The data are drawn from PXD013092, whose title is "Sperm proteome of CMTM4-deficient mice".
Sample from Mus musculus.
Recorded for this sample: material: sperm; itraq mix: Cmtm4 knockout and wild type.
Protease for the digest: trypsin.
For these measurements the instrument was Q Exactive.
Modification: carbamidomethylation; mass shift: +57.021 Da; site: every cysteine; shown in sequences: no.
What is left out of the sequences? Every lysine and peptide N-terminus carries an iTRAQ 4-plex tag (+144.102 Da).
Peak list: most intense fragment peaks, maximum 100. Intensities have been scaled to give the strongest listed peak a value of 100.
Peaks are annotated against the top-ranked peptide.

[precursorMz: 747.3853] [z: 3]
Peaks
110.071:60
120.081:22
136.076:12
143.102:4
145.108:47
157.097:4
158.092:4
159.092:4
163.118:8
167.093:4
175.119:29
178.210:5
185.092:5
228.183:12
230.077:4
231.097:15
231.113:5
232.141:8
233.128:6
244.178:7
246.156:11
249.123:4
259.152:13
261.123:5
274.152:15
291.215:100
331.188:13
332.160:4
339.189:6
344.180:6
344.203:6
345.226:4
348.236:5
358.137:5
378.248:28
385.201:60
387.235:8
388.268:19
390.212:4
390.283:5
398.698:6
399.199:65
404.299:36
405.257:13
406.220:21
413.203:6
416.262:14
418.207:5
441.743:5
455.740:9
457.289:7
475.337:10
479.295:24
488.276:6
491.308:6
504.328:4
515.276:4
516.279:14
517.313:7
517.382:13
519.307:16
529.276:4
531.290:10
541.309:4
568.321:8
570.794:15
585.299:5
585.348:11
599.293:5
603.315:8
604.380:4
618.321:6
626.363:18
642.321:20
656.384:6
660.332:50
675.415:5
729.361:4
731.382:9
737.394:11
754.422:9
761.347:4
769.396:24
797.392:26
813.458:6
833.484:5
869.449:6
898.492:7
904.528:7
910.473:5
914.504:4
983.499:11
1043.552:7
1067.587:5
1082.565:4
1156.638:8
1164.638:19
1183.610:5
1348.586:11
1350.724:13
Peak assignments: y1 291.215, y2 378.248, y3 479.295, y4 626.363, y5 754.422, y6 869.449, y7 983.499, y8 1082.565, y9 1183.610, b1 274.152, b2 387.235, b3 516.279, b4 603.315, b5 660.332, b6 797.392, b6^2 399.199, b7 910.473, b7^2 455.740, b8^2 529.276, y5-17 737.394, b4-18 585.299, b5-18 642.321, b9-18^2 570.794, a1 246.156, a6 769.396, ND internal 230.077, FT-18 internal 231.113, FT internal 249.123, NDQ internal 358.137, imm. H 110.071, imm. F 120.081, tag ion 145.108
Ranked matches:
1. EIESGHIFTVNDQFTSK, probability 99%
PTMs: only the fixed ones | Chemical formula: C94[13C]6H154N24[15N]2O32 | Backbone bonds with an ion: 16 of 16 | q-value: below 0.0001 | Precursor neutral mass: 2239.134 Da